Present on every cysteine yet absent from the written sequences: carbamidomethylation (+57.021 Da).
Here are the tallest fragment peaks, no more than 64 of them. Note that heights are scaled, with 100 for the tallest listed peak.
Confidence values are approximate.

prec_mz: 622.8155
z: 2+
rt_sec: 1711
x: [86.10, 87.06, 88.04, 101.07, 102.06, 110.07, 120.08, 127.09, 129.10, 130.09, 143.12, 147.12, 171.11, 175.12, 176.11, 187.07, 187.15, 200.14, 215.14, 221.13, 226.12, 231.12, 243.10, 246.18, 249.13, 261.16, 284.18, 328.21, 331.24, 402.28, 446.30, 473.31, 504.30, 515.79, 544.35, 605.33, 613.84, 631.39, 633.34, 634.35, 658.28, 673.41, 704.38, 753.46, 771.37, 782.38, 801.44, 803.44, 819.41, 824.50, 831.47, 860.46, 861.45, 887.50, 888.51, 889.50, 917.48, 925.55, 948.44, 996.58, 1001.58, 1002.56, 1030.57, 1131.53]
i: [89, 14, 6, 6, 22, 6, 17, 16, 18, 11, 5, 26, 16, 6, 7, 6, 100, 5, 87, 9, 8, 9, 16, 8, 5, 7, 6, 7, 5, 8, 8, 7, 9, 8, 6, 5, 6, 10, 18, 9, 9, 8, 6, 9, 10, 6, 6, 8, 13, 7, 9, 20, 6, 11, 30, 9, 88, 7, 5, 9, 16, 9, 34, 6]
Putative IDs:
  LGEYEEYITK, toss-up
Measured neutral mass: 1243.616 Da
Fragment matches: 86.10 [immonium L/I] | 102.06 [immonium E] | 129.10 [y1-H2O] | 130.09 [y1-NH3] | 143.12 [a2] | 147.12 [y1] | 171.11 [b2] | 782.38 [y6] | 1131.53 [y9]

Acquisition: The sample comes from Homo sapiens. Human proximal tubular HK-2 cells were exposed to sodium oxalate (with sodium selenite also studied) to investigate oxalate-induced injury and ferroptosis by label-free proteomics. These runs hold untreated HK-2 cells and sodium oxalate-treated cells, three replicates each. Sample conditions: strain: HK-2; material: cells. The protein sample was treated with trypsin for digestion. The fragmentation method was HCD, and the measurements were made on Q Exactive.